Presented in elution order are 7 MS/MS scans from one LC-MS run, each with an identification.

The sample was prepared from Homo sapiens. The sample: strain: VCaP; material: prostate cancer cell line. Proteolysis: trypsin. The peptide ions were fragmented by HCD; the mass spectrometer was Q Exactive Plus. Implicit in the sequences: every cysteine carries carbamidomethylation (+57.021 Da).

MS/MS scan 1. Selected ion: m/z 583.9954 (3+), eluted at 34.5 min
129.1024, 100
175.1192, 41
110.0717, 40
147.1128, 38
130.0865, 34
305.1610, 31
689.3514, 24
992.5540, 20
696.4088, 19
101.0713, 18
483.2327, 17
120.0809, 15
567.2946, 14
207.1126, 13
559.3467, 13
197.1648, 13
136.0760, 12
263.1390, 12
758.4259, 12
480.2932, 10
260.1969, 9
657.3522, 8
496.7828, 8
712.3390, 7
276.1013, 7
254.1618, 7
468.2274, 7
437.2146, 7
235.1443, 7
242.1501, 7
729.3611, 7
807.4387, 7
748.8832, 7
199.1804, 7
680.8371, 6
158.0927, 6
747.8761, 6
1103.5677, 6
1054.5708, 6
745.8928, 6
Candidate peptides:
1. KLLQM[+15.9949]QPAQHGEIIK	strong, 90%
Monoisotopic mass: 1748.9607 Da
Identified fragments: imm Q (101.0713); imm H (110.0717); y1-18 (129.1024); y1-17 (130.0865); y1 (147.1128); y2 (260.1969); int HGEI (437.2146); y9(2+) (496.7828); y5 (559.3467); b12-17(2+) (680.8371); b12(2+) (689.3514); y6 (696.4088); b13(2+) (745.8928); b6 (758.4259); y7-17 (807.4387); y9 (992.5540); b9 (1054.5708)

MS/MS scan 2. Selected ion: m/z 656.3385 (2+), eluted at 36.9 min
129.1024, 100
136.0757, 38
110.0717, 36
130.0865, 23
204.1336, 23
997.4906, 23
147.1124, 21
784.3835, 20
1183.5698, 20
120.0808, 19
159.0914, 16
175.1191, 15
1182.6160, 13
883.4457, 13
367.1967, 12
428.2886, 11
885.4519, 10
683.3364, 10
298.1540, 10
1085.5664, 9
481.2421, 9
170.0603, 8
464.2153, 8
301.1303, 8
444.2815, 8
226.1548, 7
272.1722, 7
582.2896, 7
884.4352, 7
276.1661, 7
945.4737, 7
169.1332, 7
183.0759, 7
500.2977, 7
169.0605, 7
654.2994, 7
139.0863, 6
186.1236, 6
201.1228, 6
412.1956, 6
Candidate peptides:
1. KWNVTTTNYGK	very strong, 99%
Monoisotopic mass: 1310.6619 Da
Taxon: Homo sapiens
Identified fragments: y1-18 (129.1024); y1-17 (130.0865); imm Y (136.0757); y1 (147.1124); imm W (159.0914); y2-18 (186.1236); int VT (201.1228); y2 (204.1336); b2-17 (298.1540); int WN (301.1303); y3 (367.1967); b3-17 (412.1956); y4-17 (464.2153); y4 (481.2421); y5 (582.2896); y6 (683.3364); y7 (784.3835); y8 (883.4457); b8 (945.4737); y9 (997.4906); y10 (1183.5698)

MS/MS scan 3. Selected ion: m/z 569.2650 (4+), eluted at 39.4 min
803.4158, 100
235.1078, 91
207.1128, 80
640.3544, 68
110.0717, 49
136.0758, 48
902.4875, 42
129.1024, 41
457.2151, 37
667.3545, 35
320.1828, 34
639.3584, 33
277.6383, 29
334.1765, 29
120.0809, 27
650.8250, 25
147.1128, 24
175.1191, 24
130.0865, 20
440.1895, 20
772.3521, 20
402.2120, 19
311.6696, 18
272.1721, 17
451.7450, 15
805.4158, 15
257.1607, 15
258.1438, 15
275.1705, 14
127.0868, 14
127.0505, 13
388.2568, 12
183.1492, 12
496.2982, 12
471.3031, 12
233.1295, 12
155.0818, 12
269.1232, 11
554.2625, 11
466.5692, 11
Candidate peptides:
1. GNERPIPFDHM[+15.9949]M[+15.9949]YEHLQK	strong, 90%
Monoisotopic mass: 2273.0358 Da
Taxon: Homo sapiens
Identified fragments: imm H (110.0717); imm F (120.0809); y1-18 (129.1024); y1-17 (130.0865); imm Y (136.0758); y1 (147.1128); y2-18 (257.1607); y2-17 (258.1438); b5-17(2+) (269.1232); y2 (275.1705); b5(2+) (277.6383); b6(2+) (334.1765); y3 (388.2568); b4-17 (440.1895); b4 (457.2151); b5 (554.2625); a6 (639.3584); b6 (667.3545)
Further peaks fit a co-eluting peptide: SFVYGSHLAR, charge 2, m/z 568.80; its peaks: y1 (175.1191); b2 (235.1078); y4 (496.2982); y6 (640.3544); y7 (803.4158); y8 (902.4875)

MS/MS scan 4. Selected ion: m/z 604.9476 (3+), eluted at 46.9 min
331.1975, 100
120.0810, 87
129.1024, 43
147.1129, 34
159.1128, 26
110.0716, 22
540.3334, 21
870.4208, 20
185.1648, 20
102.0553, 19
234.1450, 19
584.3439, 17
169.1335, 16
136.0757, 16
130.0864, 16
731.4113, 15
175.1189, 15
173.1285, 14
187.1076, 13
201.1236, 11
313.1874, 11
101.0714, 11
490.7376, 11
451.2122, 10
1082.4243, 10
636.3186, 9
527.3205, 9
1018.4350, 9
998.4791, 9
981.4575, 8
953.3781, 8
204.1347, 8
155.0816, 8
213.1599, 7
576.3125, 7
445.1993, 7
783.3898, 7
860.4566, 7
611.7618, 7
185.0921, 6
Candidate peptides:
1. M[+15.9949]FRPM[+15.9949]EEEFGPVPSK	very strong, 99%
Monoisotopic mass: 1811.8222 Da
Taxon: Homo sapiens
Identified fragments: imm E (102.0553); imm F (120.0810); y1-18 (129.1024); y1-17 (130.0864); y1 (147.1129); int GP (155.0816); int PS (185.0921); y2 (234.1450); y3-18 (313.1874); y3 (331.1975); b3 (451.2122); y5 (527.3205); y6 (584.3439); y7 (731.4113); y8 (860.4566); b7 (953.3781); b8-64 (1018.4350); b8 (1082.4243)
Further peaks fit a co-eluting peptide: VLQSFTVDSSK, charge 2, m/z 605.82; its peaks: b2 (213.1599); y6 (636.3186); y7 (783.3898); y8 (870.4208); y9 (998.4791)

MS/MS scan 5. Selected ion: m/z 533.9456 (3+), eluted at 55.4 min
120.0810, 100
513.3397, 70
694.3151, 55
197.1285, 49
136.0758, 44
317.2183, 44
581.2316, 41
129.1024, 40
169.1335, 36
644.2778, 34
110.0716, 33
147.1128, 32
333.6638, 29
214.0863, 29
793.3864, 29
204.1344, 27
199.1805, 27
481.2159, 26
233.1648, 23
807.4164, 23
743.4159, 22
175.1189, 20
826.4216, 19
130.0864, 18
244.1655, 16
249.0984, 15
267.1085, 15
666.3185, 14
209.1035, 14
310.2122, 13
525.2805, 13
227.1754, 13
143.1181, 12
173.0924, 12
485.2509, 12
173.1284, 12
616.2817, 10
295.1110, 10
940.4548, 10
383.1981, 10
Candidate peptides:
1. AEEHNIVFM[+15.9949]PVIGK	very strong, 99%
Monoisotopic mass: 1598.8127 Da
Taxon: Homo sapiens
Identified fragments: imm H (110.0716); imm F (120.0810); y1-18 (129.1024); y1-17 (130.0864); y1 (147.1128); int PV-28 (169.1335); a2 (173.0924); int PV (197.1285); y2 (204.1344); int EH-18 (249.0984); int EH (267.1085); int FM[+15.9949] (295.1110); int PVI (310.2122); y3 (317.2183); y5 (513.3397); b5 (581.2316); a6 (666.3185); b6 (694.3151); b7 (793.3864); b8 (940.4548)

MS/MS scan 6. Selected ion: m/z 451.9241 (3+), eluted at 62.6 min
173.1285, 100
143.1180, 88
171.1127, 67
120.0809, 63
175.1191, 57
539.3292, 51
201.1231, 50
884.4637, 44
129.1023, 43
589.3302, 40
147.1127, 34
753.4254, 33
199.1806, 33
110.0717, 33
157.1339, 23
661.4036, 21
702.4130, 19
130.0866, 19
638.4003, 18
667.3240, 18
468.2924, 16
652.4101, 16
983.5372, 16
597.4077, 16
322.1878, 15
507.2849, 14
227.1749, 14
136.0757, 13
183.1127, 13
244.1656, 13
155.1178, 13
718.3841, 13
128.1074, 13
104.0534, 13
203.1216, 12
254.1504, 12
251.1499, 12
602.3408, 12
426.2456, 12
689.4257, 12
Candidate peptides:
1. VAVTVMDVAHLAK	very strong, 99%
Monoisotopic mass: 1352.7486 Da
Taxon: Homo sapiens
Identified fragments: imm M (104.0534); imm H (110.0717); y1-18 (129.1023); y1-17 (130.0866); a2 (143.1180); y1 (147.1127); b2 (171.1127); y2-17 (201.1231); int HL (251.1499); int AHL (322.1878); y4 (468.2924); y5 (539.3292); y6 (638.4003); y7 (753.4254); y8 (884.4637); y9 (983.5372)

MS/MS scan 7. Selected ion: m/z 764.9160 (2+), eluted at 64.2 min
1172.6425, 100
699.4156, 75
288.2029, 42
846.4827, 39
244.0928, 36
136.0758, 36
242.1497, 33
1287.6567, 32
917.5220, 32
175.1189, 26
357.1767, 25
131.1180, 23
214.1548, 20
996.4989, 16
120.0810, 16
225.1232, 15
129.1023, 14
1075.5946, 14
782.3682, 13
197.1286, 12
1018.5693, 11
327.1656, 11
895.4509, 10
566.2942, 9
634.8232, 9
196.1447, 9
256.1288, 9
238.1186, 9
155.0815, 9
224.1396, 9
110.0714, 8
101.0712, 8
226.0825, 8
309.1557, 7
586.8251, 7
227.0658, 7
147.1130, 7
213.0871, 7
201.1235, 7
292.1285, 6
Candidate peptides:
1. IQDPGTAFPINSIR	strong, 90%
Monoisotopic mass: 1527.8045 Da
Taxon: Homo sapiens
Identified fragments: imm Q (101.0712); imm F (120.0810); int PG (155.0815); y1 (175.1189); int SI (201.1235); int DP (213.0871); a2 (214.1548); b2-18 (224.1396); b2-17 (225.1232); int PGT-18 (238.1186); b2 (242.1497); int QD (244.0928); int PGT (256.1288); y2 (288.2029); int PGTA (327.1656); b3 (357.1767); y11(2+) (586.8251); y6 (699.4156); y7 (846.4827); y8 (917.5220); y9 (1018.5693); y10 (1075.5946); y11 (1172.6425)
Further peaks fit a co-eluting peptide: QLYQTLTDYDIR, charge 2, m/z 764.89; its peaks: y4 (566.2942); y6 (782.3682); y7 (895.4509); y8 (996.4989)